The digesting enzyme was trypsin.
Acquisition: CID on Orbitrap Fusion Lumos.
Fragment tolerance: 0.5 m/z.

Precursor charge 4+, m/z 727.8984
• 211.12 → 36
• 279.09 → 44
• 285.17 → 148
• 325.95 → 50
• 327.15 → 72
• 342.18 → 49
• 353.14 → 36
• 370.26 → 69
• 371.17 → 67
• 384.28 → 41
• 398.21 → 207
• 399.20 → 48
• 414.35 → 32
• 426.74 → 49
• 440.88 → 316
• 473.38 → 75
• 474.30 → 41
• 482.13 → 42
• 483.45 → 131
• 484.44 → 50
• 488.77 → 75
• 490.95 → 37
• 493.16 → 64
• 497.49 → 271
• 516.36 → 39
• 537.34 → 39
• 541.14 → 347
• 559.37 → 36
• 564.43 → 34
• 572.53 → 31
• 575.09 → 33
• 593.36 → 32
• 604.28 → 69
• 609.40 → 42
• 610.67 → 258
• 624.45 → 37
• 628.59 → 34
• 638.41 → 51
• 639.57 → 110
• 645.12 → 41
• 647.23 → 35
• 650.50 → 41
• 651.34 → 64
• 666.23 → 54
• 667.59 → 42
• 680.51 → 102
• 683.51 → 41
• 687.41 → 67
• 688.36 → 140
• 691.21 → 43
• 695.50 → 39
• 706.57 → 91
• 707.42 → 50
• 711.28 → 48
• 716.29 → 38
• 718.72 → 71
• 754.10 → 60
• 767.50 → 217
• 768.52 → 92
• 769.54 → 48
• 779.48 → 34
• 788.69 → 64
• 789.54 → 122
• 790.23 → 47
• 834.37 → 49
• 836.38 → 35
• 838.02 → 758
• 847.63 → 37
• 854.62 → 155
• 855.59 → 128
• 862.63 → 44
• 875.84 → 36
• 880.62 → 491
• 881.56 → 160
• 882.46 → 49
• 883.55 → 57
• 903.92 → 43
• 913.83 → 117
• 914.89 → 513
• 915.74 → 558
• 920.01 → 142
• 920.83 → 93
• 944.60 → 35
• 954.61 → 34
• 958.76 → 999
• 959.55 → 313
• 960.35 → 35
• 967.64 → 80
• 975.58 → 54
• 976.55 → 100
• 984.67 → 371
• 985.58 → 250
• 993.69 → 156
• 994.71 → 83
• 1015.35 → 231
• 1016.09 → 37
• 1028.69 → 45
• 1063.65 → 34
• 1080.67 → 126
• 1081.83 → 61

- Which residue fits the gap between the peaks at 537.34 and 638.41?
  The step is 101.07; threonine (T) has residue mass 101.05 and matches it.

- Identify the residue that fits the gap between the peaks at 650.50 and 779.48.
  Taking the difference yields 128.98, in agreement with glutamate (E), residue mass 129.04.

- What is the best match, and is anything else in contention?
  TPKPLTELISPDWAAALEPVEPQIHR
Certainty: 0.99

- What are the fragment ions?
  958.76 (y17^2); 914.89 (y16^2); 880.62 (b8); 541.14 (b10^2); 440.88 (b8^2); 497.49 (b9^2); 610.67 (y16^3); 1015.35 (y18^2); 767.50 (b7); 881.56 (b8 M+1); 993.69 (b9); 1080.67 (b10); 639.57 (y17^3); 680.51 (y12^2); 976.55 (b9-NH3); 768.52 (b7 M+1); 994.71 (b9 M+1); 327.15 (b3); 1081.83 (b10 M+1); 638.41 (b6); 650.50 (y5); 537.34 (b5); 779.48 (y6)

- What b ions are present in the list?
  b3, b5, b6, b7, b8, b9 and b10.

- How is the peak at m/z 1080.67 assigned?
  The peak at m/z 1080.67 comes from b10, that is, the first 10 residues (TPKPLTELIS), charge 1+.

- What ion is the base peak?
  The signal at m/z 958.76 is annotated y17^2: the last 17 residues (SPDWAAALEPVEPQIHR), charge 2+.